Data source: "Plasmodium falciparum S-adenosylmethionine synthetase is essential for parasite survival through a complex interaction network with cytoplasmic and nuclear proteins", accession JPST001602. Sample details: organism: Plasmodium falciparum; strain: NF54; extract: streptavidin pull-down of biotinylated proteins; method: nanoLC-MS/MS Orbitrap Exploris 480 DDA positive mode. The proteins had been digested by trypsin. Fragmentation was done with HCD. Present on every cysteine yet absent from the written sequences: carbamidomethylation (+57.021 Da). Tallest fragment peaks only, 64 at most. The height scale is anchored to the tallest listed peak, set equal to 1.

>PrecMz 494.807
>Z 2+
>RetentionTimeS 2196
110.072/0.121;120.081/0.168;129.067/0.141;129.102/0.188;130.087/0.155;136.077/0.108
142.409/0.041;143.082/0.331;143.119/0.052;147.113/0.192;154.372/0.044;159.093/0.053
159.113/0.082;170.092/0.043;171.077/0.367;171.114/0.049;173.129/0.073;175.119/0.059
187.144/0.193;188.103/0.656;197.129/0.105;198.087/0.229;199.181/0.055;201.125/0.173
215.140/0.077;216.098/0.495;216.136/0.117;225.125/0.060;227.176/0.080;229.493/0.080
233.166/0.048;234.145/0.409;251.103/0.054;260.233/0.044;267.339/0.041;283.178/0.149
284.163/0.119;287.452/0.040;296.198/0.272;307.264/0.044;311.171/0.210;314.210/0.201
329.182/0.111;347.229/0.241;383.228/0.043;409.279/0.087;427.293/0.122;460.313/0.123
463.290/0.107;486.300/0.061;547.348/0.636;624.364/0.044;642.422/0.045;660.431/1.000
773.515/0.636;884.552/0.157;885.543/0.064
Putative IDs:
- NTLLSLLSK 0.99
Chemical formula: C44H81N11O14; Share of listed intensity explained: 70%; Bond coverage: 7 of 8; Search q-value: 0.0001
Peak labels: 129.102 [y1-18]; 130.087 [y1-17]; 147.113 [y1]; 173.129 [internal LS-28]; 187.144 [internal TL-28]; 188.103 [a2]; 197.129 [internal TL-18]; 198.087 [b2-18]; 199.181 [internal LL-28]; 201.125 [internal LS]; 215.140 [internal TL]; 216.098 [b2]; 216.136 [y2-18]; 227.176 [internal LL]; 234.145 [y2]; 296.198 [internal LLS-18]; 311.171 [b3-18]; 314.210 [internal LLS]; 329.182 [b3]; 347.229 [y3]; 427.293 [internal LLSL]; 460.313 [y4]; 547.348 [y5]; 642.422 [y6-18]; 660.431 [y6]; 773.515 [y7]